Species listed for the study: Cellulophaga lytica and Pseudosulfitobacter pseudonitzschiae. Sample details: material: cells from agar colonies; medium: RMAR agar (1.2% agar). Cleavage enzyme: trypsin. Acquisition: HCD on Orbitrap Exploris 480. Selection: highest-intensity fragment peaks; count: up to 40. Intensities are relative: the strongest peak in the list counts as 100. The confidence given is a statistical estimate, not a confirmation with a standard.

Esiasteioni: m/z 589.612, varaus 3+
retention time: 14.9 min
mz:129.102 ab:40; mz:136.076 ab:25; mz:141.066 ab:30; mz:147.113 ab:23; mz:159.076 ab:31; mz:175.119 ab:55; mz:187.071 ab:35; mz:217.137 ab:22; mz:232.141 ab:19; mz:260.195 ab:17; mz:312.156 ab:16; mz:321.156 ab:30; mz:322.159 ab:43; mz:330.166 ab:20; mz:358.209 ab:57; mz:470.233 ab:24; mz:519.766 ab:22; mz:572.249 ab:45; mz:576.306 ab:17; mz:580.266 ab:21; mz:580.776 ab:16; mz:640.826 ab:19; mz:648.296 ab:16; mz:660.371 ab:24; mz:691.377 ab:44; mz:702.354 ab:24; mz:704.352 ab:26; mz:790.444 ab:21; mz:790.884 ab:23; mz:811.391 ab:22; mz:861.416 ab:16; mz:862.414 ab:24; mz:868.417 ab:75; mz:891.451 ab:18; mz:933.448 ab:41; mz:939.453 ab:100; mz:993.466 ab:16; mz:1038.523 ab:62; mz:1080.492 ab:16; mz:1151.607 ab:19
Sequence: ADDNAEIVAGGNYDKSK (confident)
Elemental formula: C73H115N21O30
Theoretical neutral mass: 1765.8119 Da
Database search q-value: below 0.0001
Species: Cellulophaga lytica
Residues whose order the peaks leave open: A1-D2, D3-A5, G11-S16
Matched peaks:
y9	939.453
y8	868.417
y10	1038.523
y1-H2O	129.102
b2	187.071
a2	159.076
Imm-Y	136.076
y9(2+)	470.233
y1	147.113
y15(2+)	790.884
y10(2+)	519.766
y7	811.391
y12(2+)	640.826
y11	1151.607
y11(2+)	576.306
y5-NH3(2+)	312.156